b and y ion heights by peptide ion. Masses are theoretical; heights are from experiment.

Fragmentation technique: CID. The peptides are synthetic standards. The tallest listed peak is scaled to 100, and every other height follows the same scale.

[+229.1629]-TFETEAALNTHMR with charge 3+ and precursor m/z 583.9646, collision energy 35
175.119 3 y1
222.113 1 y3^2
272.637 3 y4^2
306.159 16 y2
329.658 7 y5^2
331.218 3 b1
386.200 21 y6^2
421.719 13 y7^2
443.218 25 y3
457.237 14 y8^2
478.286 9 b2
521.759 4 y9^2
544.266 33 y4
572.282 17 y10^2
607.329 29 b3
636.804 1 y11^2
658.309 100 y5
708.377 22 b4
710.338 2 y12^2
722.867 20 b11^2
771.393 53 y6
788.387 16 b12^2
837.419 57 b5
842.430 31 y7
908.456 29 b6
913.467 16 y8
979.493 47 b7
1042.510 2 y9
1092.578 7 b8
1206.620 2 b9
1307.668 2 b10

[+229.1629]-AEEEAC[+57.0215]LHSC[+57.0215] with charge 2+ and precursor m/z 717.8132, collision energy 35
266.081 5 y2
301.207 3 b1
338.631 3 y5^2
374.149 1 y6^2
403.139 24 y3
430.250 6 b2
438.671 1 y7^2
503.192 1 y8^2
516.224 6 y4
559.292 9 b3
585.277 93 b8^2
628.793 100 b9^2
676.254 9 y5
688.335 21 b4
747.291 5 y6
759.372 12 b5
876.334 2 y7
919.403 37 b6
1005.376 5 y8
1032.487 75 b7
1169.546 10 b8

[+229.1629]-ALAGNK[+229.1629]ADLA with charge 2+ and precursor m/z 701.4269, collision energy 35
301.207 6 b1
414.291 7 b2
459.266 1 y7^2
485.328 5 b3
507.329 8 b6^2
542.350 7 b4
551.327 4 y9^2
600.361 100 b8^2
656.903 27 b9^2
746.461 1 y5
860.504 1 y6
917.525 8 y7
988.562 8 y8
1101.646 6 y9

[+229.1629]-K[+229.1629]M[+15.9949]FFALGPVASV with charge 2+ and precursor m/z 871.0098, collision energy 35
472.277 6 y5
529.298 8 y6
587.428 2 b1
606.864 24 b6^2
635.375 26 b7^2
642.382 3 y7
683.901 7 b8^2
733.436 85 b9^2
734.464 13 b2
768.954 100 b10^2
812.470 49 b11^2
881.532 2 b3
1028.600 4 b4
1099.637 12 b5
1212.722 16 b6
1269.743 9 b7

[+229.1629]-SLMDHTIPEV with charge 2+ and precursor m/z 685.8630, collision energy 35
317.202 1 b1
344.182 56 y3
407.210 1 b5^2
457.266 10 y4
514.276 9 b7^2
558.313 2 y5
562.802 1 b8^2
627.323 14 b9^2
676.354 14 b4
813.413 5 b5
914.460 6 b6
1027.544 100 b7

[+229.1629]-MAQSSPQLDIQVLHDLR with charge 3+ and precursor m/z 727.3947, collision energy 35
270.648 3 y4^2
288.203 37 y2
361.211 8 b1
376.724 34 y6^2
403.230 5 y3
432.248 8 b2
440.754 3 y7^2
497.296 16 y8^2
540.289 26 y4
554.809 8 y9^2
560.306 27 b3
611.351 2 y10^2
647.338 16 b4
653.373 40 y5
675.380 8 y11^2
734.370 31 b5
752.441 31 y6
767.423 3 y13^2
810.939 11 y14^2
831.423 5 b6
874.968 2 y15^2
880.500 32 y7
889.477 24 b14^2
910.487 8 y16^2
946.991 100 b15^2
959.482 11 b7
993.584 18 y8
1003.533 15 b16^2
1072.566 8 b8
1108.611 24 y9
1187.593 16 b9
1221.695 5 y10
1300.677 6 b10
1640.888 3 b13

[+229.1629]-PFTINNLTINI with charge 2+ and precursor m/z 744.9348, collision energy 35
246.145 28 y2
359.229 8 y3
460.277 14 y4
474.291 9 b2
573.361 11 y5
575.339 3 b3
687.404 33 y6
688.423 100 b4
801.446 8 y7
802.466 9 b5
914.531 3 y8
916.509 6 b6
1015.578 3 y9
1029.593 48 b7
1130.641 31 b8
1243.725 86 b9

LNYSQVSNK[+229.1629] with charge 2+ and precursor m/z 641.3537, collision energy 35
228.134 6 b2
376.276 18 y1
391.198 9 b3
402.742 1 y5^2
446.258 1 y6^2
478.230 7 b4
490.319 22 y2
527.790 22 y7^2
577.351 100 y3
584.812 3 y8^2
606.288 15 b5
676.419 44 y4
705.357 27 b6
792.389 5 b7
804.478 16 y5
891.510 24 y6
906.432 4 b8
1054.573 6 y7

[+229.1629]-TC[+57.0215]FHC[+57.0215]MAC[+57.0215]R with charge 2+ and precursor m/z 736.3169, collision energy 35
269.117 1 y4^2
331.218 30 b1
335.150 30 y2
349.133 2 y5^2
388.192 18 b4^2
406.187 17 y3
468.207 84 b5^2
491.249 49 b2
533.727 58 b6^2
537.227 43 y4
569.246 88 b7^2
571.212 21 y8^2
638.317 67 b3
649.261 38 b8^2
697.258 100 y5
775.376 98 b4
834.317 91 y6
935.406 49 b5
981.385 60 y7
1066.447 33 b6
1137.484 55 b7
1141.416 70 y8
1297.515 40 b8

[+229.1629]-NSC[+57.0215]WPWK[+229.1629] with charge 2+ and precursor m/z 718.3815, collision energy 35
344.213 14 b1
376.276 36 y1
431.245 12 b2
503.263 1 y5^2
562.355 10 y2
591.276 37 b3
659.408 100 y3
777.355 52 b4
845.487 24 y4
874.408 2 b5
1005.518 11 y5
1060.487 16 b6
1092.550 15 y6

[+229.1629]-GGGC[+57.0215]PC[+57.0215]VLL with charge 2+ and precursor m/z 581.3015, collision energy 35
245.186 33 y2
561.265 37 b4
601.338 30 y5
818.390 7 y7
917.417 100 b7

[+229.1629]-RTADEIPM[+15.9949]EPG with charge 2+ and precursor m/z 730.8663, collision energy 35
302.135 3 y3
386.271 2 b1
401.716 3 b5^2
449.170 2 y4
458.258 6 b6^2
487.319 6 b2
506.785 5 b7^2
546.223 39 y5
558.356 6 b3
580.303 16 b8^2
644.824 100 b9^2
659.307 8 y6
673.383 40 b4
693.350 34 b10^2
788.349 2 y7
802.426 24 b5
915.510 73 b6
1012.562 3 b7
1159.598 5 b8
1288.641 12 b9